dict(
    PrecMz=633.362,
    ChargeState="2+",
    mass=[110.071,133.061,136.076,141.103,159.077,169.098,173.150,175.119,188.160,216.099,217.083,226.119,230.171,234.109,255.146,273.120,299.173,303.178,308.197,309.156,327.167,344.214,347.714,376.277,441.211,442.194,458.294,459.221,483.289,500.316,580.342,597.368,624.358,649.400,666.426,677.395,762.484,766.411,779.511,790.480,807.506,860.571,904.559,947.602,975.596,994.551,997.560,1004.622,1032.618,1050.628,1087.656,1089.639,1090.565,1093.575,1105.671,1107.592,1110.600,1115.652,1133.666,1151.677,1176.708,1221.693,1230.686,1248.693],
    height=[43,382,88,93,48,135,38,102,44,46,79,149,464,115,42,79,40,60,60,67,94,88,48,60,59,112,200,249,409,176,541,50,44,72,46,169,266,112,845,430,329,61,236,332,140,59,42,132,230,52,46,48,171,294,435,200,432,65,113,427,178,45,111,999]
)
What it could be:
1) [TMT6plex]-NRPPLPAGTN: 99%
Modifications: a TMT 6/10/11-plex tag on the N-terminus | Elemental formula: C52[13C]4H93N16[15N]O16 | Monoisotopic mass: 1264.7091 Da | Intensity explained: 59% | Bond coverage: 8 of 9 | Neutral mass: 1264.709 Da | Specificity: one end was not made by the enzyme | Residues the ladder does not order: P4-L5
Marked peaks: 133.061: y1; 216.099: y2-H2O; 217.083: y2-NH3; 226.119: internal-PAG; 230.171: tag ion; 234.109: y2; 273.120: y3-H2O; 308.197: internal-PPL; 327.167: internal-PAGT; 344.214: b1; 441.211: y5-H2O; 442.194: y5-NH3; 459.221: y5; 483.289: b2-NH3; 500.316: b2; 580.342: b3-NH3; 597.368: b3; 624.358: prec-H2O++; 677.395: b4-NH3; 766.411: y8; 779.511: a5; 790.480: b5-NH3; 807.506: b5; 904.559: b6; 947.602: a7; 975.596: b7; 1004.622: a8; 1032.618: b8; 1105.671: a9; 1115.652: b9-H2O; 1133.666: b9

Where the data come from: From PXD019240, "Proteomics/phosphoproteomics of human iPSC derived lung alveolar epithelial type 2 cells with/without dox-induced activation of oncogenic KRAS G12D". Origin (species): Homo sapiens. Conditions of this sample: strain: iPSC line with NKX2-1 GFP and SFTPC tdTomato reporters; material: iPSC-derived alveolar epithelial type 2 cells; genotype: doxycycline-inducible KRAS G12D in AAVS1; extract: whole proteome; tmt mix: doxycycline vs vehicle. Cleaved with trypsin. These spectra were measured on Q Exactive HF-X. Multiply charged fragments may be listed at their singly charged m/z, since the data were charge-deconvoluted.